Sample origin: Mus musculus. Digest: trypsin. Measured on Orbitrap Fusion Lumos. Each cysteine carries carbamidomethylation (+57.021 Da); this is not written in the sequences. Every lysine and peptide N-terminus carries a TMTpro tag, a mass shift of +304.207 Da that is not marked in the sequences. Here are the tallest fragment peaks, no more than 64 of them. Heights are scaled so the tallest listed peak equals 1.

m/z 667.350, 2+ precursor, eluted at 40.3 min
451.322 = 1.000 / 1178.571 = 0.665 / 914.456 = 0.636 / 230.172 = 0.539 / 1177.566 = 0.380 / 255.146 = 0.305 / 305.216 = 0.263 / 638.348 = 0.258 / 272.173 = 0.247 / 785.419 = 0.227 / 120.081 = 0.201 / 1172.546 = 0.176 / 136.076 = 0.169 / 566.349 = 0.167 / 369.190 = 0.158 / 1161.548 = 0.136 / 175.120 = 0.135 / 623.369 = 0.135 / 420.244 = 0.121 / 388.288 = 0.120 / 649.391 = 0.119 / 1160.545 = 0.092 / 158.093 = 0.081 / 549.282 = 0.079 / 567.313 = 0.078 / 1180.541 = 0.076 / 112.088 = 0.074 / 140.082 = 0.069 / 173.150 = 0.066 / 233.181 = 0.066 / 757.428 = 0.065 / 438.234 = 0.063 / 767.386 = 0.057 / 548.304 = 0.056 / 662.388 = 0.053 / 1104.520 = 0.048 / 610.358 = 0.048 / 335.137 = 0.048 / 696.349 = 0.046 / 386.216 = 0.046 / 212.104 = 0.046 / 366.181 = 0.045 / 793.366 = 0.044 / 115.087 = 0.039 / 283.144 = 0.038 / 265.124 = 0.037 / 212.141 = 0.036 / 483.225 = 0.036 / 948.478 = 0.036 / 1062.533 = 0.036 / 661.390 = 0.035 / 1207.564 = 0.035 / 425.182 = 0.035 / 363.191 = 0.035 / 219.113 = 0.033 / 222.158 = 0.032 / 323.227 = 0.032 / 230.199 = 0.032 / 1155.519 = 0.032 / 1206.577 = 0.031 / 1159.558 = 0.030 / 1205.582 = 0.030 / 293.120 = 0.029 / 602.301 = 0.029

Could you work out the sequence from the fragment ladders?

The 2+ precursor at m/z 667.350 corresponds to a neutral mass of 1332.685 Da.

With water plus a proton (19.018) as the starting point, the y ladder from the C-terminus reads:
y1 175.120: +156.102 = R
y2 272.173: +97.053 = P
y3 386.216: +114.043 = N
y4 549.282: +163.066 = Y
y5 696.349: +147.067 = F
y6 767.386: +71.037 = A
y7 914.456: +147.070 = F
What is left from the last y ion to MH+: 419.24 = D with the terminal +304.21

b series read N-terminus first; origin at a proton (1.007):
b1 420.244: +419.237 = D with the terminal +304.21
b2 567.313: +147.069 = F
b3 638.348: +71.035 = A
b4 785.419: +147.071 = F
b5 948.478: +163.059 = Y
b6 1062.533: +114.055 = N
Last b -> MH+ - H2O (whole peptide): 253.15 = a gap that may be P + R (this step gives no order)

Peptide match DFAFYNPR; calc. mass 1332.679 Da.

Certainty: 99%
Peaks accounted for: [(175.120, "y1"), (272.173, "y2"), (386.216, "y3"), (549.282, "y4"), (696.349, "y5"), (767.386, "y6"), (914.456, "y7"), (420.244, "b1"), (567.313, "b2"), (638.348, "b3"), (785.419, "b4"), (948.478, "b5"), (1062.533, "b6"), (158.093, "y1-NH3"), (255.146, "y2-NH3"), (369.190, "y3-NH3"), (610.358, "a3"), (757.428, "a4"), (366.181, "internal-FAF"), (425.182, "internal-FYN"), (112.088, "immonium R-NH3"), (120.081, "immonium F"), (136.076, "immonium Y"), (305.216, "whole tag")]